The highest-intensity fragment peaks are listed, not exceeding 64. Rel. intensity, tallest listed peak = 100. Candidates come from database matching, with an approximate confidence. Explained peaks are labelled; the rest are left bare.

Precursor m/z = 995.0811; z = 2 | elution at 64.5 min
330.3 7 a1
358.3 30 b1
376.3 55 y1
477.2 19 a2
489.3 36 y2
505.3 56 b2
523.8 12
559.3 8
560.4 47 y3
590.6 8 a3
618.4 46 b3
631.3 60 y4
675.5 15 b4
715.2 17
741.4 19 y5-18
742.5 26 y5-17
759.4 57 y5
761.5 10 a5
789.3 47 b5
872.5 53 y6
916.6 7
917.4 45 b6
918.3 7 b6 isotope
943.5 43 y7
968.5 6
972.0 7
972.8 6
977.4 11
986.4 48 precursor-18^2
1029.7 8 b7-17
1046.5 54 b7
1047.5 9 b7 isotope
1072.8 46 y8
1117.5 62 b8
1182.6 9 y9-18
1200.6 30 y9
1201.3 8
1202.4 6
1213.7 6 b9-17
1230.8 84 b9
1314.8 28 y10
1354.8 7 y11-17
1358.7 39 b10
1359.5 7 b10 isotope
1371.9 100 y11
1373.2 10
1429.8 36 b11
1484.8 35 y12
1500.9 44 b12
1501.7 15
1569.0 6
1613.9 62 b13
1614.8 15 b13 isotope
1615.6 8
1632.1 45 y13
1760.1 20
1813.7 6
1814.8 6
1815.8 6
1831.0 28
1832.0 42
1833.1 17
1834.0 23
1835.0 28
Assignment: (+229.16)-QFLGNQEAIQAAIK(+229.16) - firm
Mods: a TMT 6/10/11-plex tag on the N-terminus and a TMT 6/10/11-plex tag on K14
Explained intensity: 83%
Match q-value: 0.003
Observed mass: 1988.148 Da
Specificity: one end was not made by the enzyme

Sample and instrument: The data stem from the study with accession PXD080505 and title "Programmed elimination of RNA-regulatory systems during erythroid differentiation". Species in the dataset: Homo sapiens and Mus musculus. Sample details: material: sorted blood reticulocytes; method: TMT multiplexed, SPS-MS3 with FAIMS; fraction: BPRP fraction 12. The sample was digested using trypsin. The peptide ions were fragmented by CID. The fragment scans are low resolution (about ±0.5 m/z).